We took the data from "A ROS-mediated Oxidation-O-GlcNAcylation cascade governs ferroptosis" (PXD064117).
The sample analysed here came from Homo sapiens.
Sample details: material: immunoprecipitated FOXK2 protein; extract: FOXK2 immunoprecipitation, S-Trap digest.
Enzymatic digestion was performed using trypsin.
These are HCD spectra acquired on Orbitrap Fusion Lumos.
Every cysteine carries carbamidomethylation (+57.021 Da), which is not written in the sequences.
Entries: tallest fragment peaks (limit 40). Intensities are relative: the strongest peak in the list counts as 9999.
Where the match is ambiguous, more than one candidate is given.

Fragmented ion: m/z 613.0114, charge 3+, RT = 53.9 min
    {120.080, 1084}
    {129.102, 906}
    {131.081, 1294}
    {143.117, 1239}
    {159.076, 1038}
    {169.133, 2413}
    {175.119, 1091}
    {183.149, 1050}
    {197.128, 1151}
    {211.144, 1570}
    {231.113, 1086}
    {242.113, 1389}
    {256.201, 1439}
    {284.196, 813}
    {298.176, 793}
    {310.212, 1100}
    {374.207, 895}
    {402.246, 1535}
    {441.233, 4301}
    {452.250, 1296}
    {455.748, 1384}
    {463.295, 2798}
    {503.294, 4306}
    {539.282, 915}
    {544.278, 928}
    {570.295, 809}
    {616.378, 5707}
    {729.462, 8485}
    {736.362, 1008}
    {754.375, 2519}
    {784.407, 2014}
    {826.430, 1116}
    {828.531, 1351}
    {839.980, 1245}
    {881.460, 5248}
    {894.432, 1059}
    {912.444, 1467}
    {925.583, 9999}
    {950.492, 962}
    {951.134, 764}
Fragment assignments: 175.119 -> y(1) +R | 402.246 -> y(3) +VQ | 503.294 -> y(4) +T | 616.378 -> y(5) +I | 729.462 -> y(6) +L | 828.531 -> y(7) +V | 925.583 -> y(8) +P | 463.295 -> y(8) 2+ | 839.980 -> y(16) 2+ | 159.076 -> b(2) +SA | 912.444 -> b(10) | 894.432 -> b(10)-H2O | 131.081 -> a(2) | 169.133 -> PV-CO internal | 183.149 -> PL-CO internal | 197.128 -> PV internal | 211.144 -> PL internal | 242.113 -> PGS internal | 298.176 -> SPL internal | 310.212 -> PVL internal | 452.250 -> PGSPL internal | 539.282 -> PGSPLS internal
Putative peptide: SAPGSPLSSQPVLITVQR
Confidence: very likely, 90%
Chemical formula: C80H137N23O26
Intensity explained: 65%
Bonds covered: 8 of 17
Protein's organism: Homo sapiens
Neutral mass: 1836.012 Da